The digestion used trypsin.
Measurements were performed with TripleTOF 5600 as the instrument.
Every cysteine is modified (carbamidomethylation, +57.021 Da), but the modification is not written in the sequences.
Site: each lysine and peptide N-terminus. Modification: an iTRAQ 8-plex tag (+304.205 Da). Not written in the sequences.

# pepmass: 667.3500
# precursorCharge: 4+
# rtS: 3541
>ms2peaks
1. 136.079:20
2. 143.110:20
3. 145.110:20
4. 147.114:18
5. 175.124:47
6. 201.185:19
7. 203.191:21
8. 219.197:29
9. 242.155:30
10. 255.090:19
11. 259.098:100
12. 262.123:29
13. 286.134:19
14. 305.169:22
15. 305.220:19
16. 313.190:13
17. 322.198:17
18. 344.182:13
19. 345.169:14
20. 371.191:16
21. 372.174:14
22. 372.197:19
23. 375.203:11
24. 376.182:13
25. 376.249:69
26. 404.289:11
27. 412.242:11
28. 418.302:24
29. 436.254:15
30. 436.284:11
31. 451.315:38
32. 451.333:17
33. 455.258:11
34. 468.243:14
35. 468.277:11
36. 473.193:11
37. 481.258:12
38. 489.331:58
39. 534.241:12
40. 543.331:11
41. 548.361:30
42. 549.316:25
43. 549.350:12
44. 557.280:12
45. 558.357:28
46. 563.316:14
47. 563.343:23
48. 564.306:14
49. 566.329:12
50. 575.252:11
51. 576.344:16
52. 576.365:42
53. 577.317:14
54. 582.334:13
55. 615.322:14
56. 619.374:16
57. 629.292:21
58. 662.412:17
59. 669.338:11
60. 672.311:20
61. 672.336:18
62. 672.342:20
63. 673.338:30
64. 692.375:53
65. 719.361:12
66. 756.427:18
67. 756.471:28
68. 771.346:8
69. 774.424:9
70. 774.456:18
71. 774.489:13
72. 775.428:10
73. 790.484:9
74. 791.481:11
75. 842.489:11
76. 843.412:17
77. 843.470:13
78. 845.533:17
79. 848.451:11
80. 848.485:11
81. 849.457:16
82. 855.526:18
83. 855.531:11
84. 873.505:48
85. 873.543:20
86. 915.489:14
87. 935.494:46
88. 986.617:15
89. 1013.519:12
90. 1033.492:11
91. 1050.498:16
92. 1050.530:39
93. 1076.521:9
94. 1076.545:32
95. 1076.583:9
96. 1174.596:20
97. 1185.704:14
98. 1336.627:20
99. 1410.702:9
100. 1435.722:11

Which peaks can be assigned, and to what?
692.375 (y5), 848.451 (y7), 935.494 (y8), 468.243 (y8(2+)), 1050.530 (y9), 1410.702 (y12), 376.249 (b1), 489.331 (b2), 576.365 (b3), 774.456 (b5), 873.543 (b6), 986.617 (b7), 1185.704 (b9), 774.424 (y6-NH3), 1033.492 (y9-NH3), 558.357 (b3-H2O), 855.526 (b6-H2O), 548.361 (a3), 845.533 (a6), 371.191 (internal-EQL)

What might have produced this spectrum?
ALSPTVLQAAFNVDSGVEQLFR - firm

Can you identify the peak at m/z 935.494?
The peak at m/z 935.494 belongs to y8, i.e. the last 8 residues (SGVEQLFR), charge 1+.

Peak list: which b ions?
b1, b2, b3, b5, b6, b7 and b9.

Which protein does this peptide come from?
Cupin type-1 domain-containing protein (Ahy_B08g094160, A0A444Y8A4), residues 321 to 342 (other genes whose proteins hold it: 1).

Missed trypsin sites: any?
Missed sites: 0.